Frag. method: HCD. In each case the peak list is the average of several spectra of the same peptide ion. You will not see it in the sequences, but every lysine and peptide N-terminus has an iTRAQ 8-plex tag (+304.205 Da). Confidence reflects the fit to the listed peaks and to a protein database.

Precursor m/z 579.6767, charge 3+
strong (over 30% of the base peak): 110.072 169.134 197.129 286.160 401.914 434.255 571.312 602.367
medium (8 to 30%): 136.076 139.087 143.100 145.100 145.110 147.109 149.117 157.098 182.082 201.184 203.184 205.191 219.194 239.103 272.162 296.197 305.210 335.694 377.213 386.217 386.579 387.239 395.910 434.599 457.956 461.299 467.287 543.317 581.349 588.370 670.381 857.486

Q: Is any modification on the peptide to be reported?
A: No, none to report.

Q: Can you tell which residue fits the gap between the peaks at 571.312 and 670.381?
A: The gap equals 99.069 and corresponds to valine (V), which has a residue mass of 99.068.

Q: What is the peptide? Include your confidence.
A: EHVTKPVVGY [confident]

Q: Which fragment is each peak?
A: 110.072 = immonium H | 136.076 = immonium Y | 157.098 = internal-VG | 169.134 = internal-PV-CO | 182.082 = y(1) | 197.129 = internal-PV | 239.103 = y(2) | 286.160 = b(2)++ | 296.197 = internal-PVV | 305.210 = intact tag | 335.694 = b(3)++ | 377.213 = b(4)-H2O++ | 386.217 = b(4)++ | 434.255 = b(1) | 543.317 = a(2) | 571.312 = b(2) | 602.367 = b(5)++ | 670.381 = b(3)

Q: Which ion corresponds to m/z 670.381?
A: m/z 670.381, ion b(3), the first 3 residues (EHV), charge 1+.

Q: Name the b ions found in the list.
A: b1, b2, b3, b4 and b5.

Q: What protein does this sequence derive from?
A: Succinate--CoA ligase [ADP-forming] subunit alpha (sucD, P0AGE9), residues 224 to 233.

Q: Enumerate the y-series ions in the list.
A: y1 and y2.